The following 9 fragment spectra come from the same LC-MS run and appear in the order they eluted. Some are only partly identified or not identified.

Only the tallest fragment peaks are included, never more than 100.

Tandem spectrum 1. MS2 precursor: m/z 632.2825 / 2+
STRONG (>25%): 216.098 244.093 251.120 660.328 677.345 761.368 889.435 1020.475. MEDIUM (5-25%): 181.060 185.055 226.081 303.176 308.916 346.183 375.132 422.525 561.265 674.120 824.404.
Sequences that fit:
1. NEMGATVEEQR	0.99
Modified residues: none
Theoretical neutral mass: 1262.5561 Da
Precursor error: -4.5 ppm
Bonds covered: 5 of 10
Fragment matches: 303.176 = y2, 561.265 = y4, 660.328 = y5, 889.435 = y8, 1020.475 = y9, 244.093 = b2, 375.132 = b3, 226.081 = b2-H2O, 216.098 = a2

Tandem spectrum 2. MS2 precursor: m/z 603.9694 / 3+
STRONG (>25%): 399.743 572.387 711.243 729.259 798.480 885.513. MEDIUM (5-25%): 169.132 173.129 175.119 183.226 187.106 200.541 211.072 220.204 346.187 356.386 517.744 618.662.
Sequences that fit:
1. HSC(cam)NTEPVSPEK(cam)IVR	0.40
Fragment matches: 175.119 = y1, 572.387 = y4, 798.480 = y6, 399.743 = y6^2, 885.513 = y7, 729.259 = b6, 711.243 = b6-H2O, 187.106 = internal-VS

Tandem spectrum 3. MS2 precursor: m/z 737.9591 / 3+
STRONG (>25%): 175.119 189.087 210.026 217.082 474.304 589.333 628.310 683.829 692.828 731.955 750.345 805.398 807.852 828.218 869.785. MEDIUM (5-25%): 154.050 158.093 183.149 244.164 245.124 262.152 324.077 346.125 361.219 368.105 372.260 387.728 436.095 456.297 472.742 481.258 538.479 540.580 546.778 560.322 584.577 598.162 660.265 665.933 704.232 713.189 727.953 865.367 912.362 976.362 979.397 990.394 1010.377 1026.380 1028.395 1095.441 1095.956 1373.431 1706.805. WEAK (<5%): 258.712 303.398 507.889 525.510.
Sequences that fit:
1. SEEDDDDEYMRSEDIVSR, carrying a sodium ion in place of a proton (+21.982 Da) at an undetermined site	0.90
Fragment matches: 175.119 = y1, 262.152 = y2, 361.219 = y3, 474.304 = y4, 589.333 = y5, 805.398 = y7, 481.258 = y8^2, 546.778 = y9^2, 628.310 = y10^2, 692.828 = y11^2, 750.345 = y12^2, 807.852 = y13^2, 865.367 = y14^2, 665.933 = y16^3, 217.082 = b2, 368.105 = b3, 598.162 = b5, 713.189 = b6, 828.218 = b7, 704.232 = b11^2, 869.785 = b14^2, 158.093 = y1-NH3, 245.124 = y2-NH3, 456.297 = y4-H2O, 472.742 = y8-NH3^2, 683.829 = y11-H2O^2, 1010.377 = b17-H2O^2, 189.087 = a2, 731.955 = precursor-H2O^3

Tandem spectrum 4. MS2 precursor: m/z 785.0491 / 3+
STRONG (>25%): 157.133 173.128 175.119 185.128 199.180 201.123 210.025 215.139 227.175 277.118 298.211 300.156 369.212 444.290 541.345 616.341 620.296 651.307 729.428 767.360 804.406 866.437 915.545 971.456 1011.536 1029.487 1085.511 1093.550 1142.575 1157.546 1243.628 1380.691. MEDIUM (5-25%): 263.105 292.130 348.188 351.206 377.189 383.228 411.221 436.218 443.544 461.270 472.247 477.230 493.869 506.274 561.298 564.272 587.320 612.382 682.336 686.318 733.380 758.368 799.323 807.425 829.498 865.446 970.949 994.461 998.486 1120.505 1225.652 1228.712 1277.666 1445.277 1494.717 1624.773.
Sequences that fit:
1. IADLSTEENHTLYVFGWMAR	0.99
Modified residues: none
Theoretical neutral mass: 2352.1209 Da
Precursor error: +2.0 ppm
Bonds covered: 13 of 19
Fragment matches: 175.119 = y1, 620.296 = y5, 767.360 = y6, 866.437 = y7, 1029.487 = y8, 1142.575 = y9, 1243.628 = y10, 1380.691 = y11, 1494.717 = y12, 970.949 = y16^2, 1120.505 = y19^2, 185.128 = b2, 300.156 = b3, 682.336 = y11-NH3^2, 157.133 = a2

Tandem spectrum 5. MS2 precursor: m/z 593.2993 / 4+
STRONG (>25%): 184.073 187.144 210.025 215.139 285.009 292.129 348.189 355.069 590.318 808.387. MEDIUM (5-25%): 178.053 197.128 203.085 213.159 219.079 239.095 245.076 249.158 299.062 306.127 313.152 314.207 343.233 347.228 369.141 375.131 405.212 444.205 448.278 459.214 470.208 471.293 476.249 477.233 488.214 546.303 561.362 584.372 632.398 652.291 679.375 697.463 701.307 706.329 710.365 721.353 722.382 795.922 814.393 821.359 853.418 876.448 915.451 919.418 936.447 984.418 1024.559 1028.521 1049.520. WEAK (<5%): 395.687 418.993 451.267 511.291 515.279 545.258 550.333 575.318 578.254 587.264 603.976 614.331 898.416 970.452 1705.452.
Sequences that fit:
1. TIVSQEEQIYQLQSMLESNK with an M+2 precursor	0.98
Modified residues: none
Theoretical neutral mass: 2367.1628 Da
Bonds covered: 11 of 19
Fragment matches: 348.189 = y3, 477.233 = y4, 590.318 = y5, 721.353 = y6, 808.387 = y7, 936.447 = y8, 1049.520 = y9, 215.139 = b2, 314.207 = b3, 915.451 = b8, 1028.521 = b9, 459.214 = y4-H2O, 395.687 = y7-H2O^2, 919.418 = y8-NH3, 197.128 = b2-H2O, 511.291 = b5-H2O, 898.416 = b8-NH3, 187.144 = a2, 405.212 = internal-QIY

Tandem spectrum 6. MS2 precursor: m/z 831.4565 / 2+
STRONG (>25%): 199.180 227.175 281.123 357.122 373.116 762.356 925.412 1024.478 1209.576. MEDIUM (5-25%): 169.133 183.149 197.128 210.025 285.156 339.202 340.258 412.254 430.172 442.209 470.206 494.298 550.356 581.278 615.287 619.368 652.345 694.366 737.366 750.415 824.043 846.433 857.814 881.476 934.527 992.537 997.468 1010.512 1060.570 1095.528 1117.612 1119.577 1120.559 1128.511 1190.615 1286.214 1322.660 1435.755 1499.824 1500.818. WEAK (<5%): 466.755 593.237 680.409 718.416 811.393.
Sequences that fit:
1. LLLLNAVYFN(-nh3)GQWK	0.50
2. LLLLNAVYFNGQ(-nh3)WK	0.20
Fragment matches under the best match: 615.287 = y5, 762.356 = y6, 925.412 = y7, 1024.478 = y8, 1095.528 = y9, 1209.576 = y10, 1322.660 = y11, 1435.755 = y12, 227.175 = b2, 340.258 = b3, 550.356 = b5-NH3, 199.180 = a2, 285.156 = internal-NAV, 412.254 = internal-LLNA, 430.172 = internal-FN(-nh3)GQ

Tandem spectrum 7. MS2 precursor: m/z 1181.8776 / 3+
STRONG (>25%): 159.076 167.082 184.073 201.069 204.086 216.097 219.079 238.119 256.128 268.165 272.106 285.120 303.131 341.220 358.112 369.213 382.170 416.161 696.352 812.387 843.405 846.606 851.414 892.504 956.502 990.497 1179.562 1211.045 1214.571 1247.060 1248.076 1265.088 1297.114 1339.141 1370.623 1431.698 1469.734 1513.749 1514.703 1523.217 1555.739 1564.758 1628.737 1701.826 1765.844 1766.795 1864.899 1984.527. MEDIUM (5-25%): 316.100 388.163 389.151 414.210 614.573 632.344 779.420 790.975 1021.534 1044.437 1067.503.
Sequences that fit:
1. MSAGSPSALFTAYTDIYHNNWEELFNM(ox)LFR with an M+2 precursor	0.90
Modified residues: oxidation on M27
Theoretical neutral mass: 3540.6119 Da
Bonds covered: 11 of 29
Fragment matches: 696.352 = y5, 843.405 = y6, 956.502 = y7, 1214.571 = y9, 1514.703 = y11, 1628.737 = y12, 1765.844 = y13, 1211.045 = y18^2, 1297.114 = y20^2, 1370.623 = y21^2, 219.079 = b2, 779.420 = y6-CH4SO, 892.504 = y7-CH4SO, 1564.758 = y12-CH4SO, 1265.088 = y20-CH4SO^2, 201.069 = b2-H2O, 272.106 = b3-H2O, 416.161 = b5-H2O, 216.097 = internal-SAG, 238.119 = internal-PSA-H2O, 256.128 = internal-PSA, 303.131 = internal-SAGS, 369.213 = internal-PSAL, 414.210 = internal-IYH

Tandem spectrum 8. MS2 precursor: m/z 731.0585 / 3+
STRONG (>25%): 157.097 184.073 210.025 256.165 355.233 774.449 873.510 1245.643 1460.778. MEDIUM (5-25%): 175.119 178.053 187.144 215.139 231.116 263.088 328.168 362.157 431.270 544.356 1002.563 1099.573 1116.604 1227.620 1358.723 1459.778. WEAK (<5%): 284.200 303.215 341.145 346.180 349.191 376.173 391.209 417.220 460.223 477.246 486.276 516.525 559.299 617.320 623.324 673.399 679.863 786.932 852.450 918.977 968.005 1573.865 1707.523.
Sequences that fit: no reliable match

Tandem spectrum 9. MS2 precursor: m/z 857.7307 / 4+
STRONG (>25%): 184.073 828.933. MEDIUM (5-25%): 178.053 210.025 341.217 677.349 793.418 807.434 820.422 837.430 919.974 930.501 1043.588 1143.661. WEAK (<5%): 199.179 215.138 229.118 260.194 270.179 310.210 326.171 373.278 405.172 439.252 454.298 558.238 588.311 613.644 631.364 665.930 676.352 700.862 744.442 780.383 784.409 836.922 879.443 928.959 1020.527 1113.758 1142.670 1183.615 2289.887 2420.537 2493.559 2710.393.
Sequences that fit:
1. LNQELNAINKEYELTTIIIAVIDAIEELIK with an M+1 precursor	0.90
Modified residues: none
Theoretical neutral mass: 3425.8909 Da
Bonds covered: 9 of 29
Fragment matches: 260.194 = y2, 373.278 = y3, 631.364 = y5, 744.442 = y6, 930.501 = y8, 1043.588 = y9, 1142.670 = y10, 780.383 = b13^2, 836.922 = b14^2, 879.443 = b8-NH3, 928.959 = b16-H2O^2, 837.430 = b14^2 iso1

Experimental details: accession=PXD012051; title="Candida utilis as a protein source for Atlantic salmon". The sample comes from Salmo salar. Experimental condition: material: blood plasma. Proteolytic enzyme: trypsin. The instrument was Q Exactive.